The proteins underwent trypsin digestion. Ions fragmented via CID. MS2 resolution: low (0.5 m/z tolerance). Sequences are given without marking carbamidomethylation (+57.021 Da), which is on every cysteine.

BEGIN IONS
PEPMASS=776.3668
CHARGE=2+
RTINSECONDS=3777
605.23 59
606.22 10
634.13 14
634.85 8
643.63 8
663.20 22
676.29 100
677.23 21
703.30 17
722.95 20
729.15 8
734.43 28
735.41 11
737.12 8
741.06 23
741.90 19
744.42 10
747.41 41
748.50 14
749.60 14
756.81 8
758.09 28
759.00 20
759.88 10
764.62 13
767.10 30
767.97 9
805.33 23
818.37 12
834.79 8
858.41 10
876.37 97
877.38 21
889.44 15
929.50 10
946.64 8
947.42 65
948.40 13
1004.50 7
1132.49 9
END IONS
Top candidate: FTAEDVAAAAGGATATGA
ID confidence: 0.90
PTMs: none | Formula: C65H102N18O26 | Calculated monoisotopic mass: 1550.7213 Da | Share of listed intensity explained: 71% | Precursor neutral mass: 1550.719 Da | Termini: one end was not made by the enzyme | Order not fixed by the main ion series: F1-V6, G12-A13, T14-A18
Fragment ions:
* 676.29 = y9
* 876.37 = b9
* 947.42 = b10
* 605.23 = y8
* 747.41 = y10
* 767.10 = precursor-18(2+)
* 734.43 = b7
* 805.33 = b8
* 663.20 = b6
* 677.23 = y9+i
* 877.38 = b9+i
* 889.44 = y12
* 748.50 = y10+i
* 948.40 = b10+i
* 818.37 = y11
* 735.41 = b7+i
* 606.22 = y8+i
* 858.41 = b9-18
* 929.50 = b10-18
* 1132.49 = b13
* 1004.50 = b11